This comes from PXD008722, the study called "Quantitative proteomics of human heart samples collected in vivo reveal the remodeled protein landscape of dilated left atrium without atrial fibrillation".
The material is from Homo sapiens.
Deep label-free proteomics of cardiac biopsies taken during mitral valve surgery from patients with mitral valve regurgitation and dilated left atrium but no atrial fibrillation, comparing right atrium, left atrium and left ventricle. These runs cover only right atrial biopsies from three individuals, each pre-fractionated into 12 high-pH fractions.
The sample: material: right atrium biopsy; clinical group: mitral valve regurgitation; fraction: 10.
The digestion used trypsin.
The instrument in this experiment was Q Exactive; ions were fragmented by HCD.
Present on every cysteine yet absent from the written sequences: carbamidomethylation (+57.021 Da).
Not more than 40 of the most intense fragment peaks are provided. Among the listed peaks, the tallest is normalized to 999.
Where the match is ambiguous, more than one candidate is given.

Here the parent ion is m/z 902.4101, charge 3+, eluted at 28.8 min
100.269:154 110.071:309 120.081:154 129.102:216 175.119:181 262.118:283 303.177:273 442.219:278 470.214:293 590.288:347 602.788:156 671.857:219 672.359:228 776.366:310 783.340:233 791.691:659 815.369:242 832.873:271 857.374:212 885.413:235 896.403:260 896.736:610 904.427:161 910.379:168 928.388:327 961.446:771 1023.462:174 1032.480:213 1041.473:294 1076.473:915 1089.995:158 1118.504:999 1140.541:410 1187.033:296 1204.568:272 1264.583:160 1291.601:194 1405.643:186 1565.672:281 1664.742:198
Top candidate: FNAHGDANTIVCNSKDGGAWGTEQR
Probability: 99%
Formula: C112H169N37O40S
Intensity explained: 88%
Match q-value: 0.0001
Protein: Galectin-1 (LGALS1, P09382)
Protein positions: 50-74
Precursor neutral mass: 2704.208 Da
What each peak is: 110.071 (imm. H), 120.081 (imm. F), 175.119 (y1), 262.118 (b2), 303.177 (y2), 442.219 (a4), 470.214 (b4), 590.288 (y5), 602.788 (y11++), 776.366 (y6), 783.340 (y14++), 791.691 (y22+++), 815.369 (b15++), 832.873 (y15++), 896.403 (precursor-H2O+++), 896.736 (precursor-NH3+++), 904.427 (y8), 910.379 (b9-H2O), 928.388 (b9), 961.446 (y9), 1023.462 (b10-H2O), 1032.480 (y19++), 1041.473 (b10), 1076.473 (y10), 1089.995 (y20++), 1118.504 (y21++), 1140.541 (b11), 1187.033 (y22++), 1204.568 (y11), 1291.601 (y12), 1405.643 (y13), 1565.672 (y14), 1664.742 (y15)